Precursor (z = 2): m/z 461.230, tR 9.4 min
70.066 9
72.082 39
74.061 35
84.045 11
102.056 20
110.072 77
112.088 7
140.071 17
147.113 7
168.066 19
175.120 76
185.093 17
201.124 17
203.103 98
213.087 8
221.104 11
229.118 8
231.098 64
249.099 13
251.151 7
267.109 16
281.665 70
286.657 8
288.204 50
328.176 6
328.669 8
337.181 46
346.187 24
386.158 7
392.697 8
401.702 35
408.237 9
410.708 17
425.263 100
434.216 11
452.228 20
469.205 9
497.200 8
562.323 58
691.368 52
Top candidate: TEEHHLR
Est. probability: 99%
PTMs: none; Molecular formula: C38H60N14O13; Monoisotopic mass: 920.4464 Da; Bonds covered: 6 of 6; Precursor neutral mass: 920.445 Da
Peak labels: a1 (74.061); imm. E-H2O (84.045); imm. E (102.056); imm. H (110.072); imm. R-NH3 (112.088); y1 (175.120); a2 (203.103); b2-H2O (213.087); b2 (231.098); int. EH-H2O (249.099); int. HL (251.151); int. EH (267.109); y4^2 (281.665); y2 (288.204); y5-H2O^2 (337.181); y5^2 (346.187); y6-H2O^2 (401.702); y3-NH3 (408.237); y6^2 (410.708); y3 (425.263); precursor-H2O^2 (452.228); a4 (469.205); b4 (497.200); y4 (562.323); y5 (691.368)

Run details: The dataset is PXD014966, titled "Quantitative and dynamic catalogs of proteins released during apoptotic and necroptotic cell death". The sample was obtained from Homo sapiens. Experimental condition: time: 7 h; method: label-free. The digestion used trypsin. Fragmentation type: HCD.